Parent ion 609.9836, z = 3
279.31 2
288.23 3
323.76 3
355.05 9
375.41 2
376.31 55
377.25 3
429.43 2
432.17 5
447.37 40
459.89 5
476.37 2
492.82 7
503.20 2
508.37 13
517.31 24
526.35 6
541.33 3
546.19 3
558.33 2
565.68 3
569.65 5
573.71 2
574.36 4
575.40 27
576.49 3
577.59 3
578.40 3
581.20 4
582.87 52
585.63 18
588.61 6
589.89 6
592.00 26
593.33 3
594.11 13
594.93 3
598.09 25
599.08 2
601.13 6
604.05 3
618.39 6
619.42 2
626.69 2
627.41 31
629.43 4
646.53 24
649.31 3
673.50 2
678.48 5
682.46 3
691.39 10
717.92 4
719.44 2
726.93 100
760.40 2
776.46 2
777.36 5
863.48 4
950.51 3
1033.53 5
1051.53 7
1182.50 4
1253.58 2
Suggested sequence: (+229.16)-M(+15.99)VEGGGSSTMAQAK(+229.16) - 99%
Modifications: a TMT 6/10/11-plex tag on the N-terminus, oxidation on M1 and a TMT 6/10/11-plex tag on K14 | Formula: C69[13C]8H132N18[15N]2O26S2 | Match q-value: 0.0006 | Protein match: Uroporphyrinogen decarboxylase (UROD, P06132) | Position in protein: 165-178 | Organism: Homo sapiens | Specificity: one end was not made by the enzyme
Peak annotations:
ion	m/z
y1	376.31
y2	447.37
y3	575.40
y3^2	288.23
y4	646.53
y4^2	323.76
y5	777.36
b2	476.37
b5	719.44
b6	776.46
b7	863.48
b8	950.51
b9	1051.53
b9^2	526.35
b10	1182.50
b10^2	592.00
b11	1253.58
b11^2	627.41
y3-NH3	558.33
y4-NH3	629.43
b9-H2O	1033.53
b9-H2O^2	517.31
b10-H2O^2	582.87
b11-H2O^2	618.39
b12-H2O^2	682.46
b12^2 or a5	691.39
y3 M+1	576.49

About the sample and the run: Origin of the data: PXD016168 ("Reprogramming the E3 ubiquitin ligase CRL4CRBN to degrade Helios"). Species sampled: Homo sapiens. Recorded for this sample: run type: fraction series; strain: Jurkat; material: cells; health: T-cell acute lymphoblastic leukemia cell line; time: 4 hours; tmt channels: vehicle (DMSO) x3, ALV1 1 µM, ALV2 1 µM; fraction: 8. The protein sample was treated with trypsin for digestion. Peptides were fragmented with CID and the spectra were recorded on Orbitrap Fusion Lumos. MS2 resolution: low (0.5 m/z tolerance).